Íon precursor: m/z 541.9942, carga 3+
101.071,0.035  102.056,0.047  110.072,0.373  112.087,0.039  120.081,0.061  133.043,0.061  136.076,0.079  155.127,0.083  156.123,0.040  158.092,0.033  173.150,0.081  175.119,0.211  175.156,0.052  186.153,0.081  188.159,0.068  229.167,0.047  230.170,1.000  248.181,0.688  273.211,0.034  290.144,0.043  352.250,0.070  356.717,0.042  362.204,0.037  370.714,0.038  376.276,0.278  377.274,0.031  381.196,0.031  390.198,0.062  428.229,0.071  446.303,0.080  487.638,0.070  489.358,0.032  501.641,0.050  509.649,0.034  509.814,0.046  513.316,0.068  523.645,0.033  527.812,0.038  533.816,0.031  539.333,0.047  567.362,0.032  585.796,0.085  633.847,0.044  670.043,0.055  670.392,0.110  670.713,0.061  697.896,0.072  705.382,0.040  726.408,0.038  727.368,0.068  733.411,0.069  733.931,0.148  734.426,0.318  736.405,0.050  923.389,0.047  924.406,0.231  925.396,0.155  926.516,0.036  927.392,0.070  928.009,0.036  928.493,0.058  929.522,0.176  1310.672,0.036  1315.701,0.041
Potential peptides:
#1 (+229.16)-C(+57.02)TLEGTK(+229.16)K(+229.16) [90%]
Mods: a TMT 6/10/11-plex tag on the N-terminus, carbamidomethylation on C1, a TMT 6/10/11-plex tag on K7 and a TMT 6/10/11-plex tag on K8; Elemental formula: C62[13C]12H129N14[15N]3O20S; Bonds covered: 4 of 7; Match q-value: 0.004; From protein: SPARC (SPARC, A0A8C0QBE3); Protein's organism: Canis lupus; Neutral mass: 1622.961 Da; Stretches of unproven order: L3-E4, G5-K7
Marked peaks: 102.056 (imm. E); 133.043 (imm. C(cam)); 230.170 (tag ion); 362.204 (a1); 376.276 (y1); 390.198 (b1); 446.303 (y4++); 567.362 (y6++)

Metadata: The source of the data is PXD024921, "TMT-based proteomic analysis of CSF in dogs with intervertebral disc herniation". Organism of origin: Canis lupus familiaris. The digestion used trypsin. Run on Q Exactive Plus.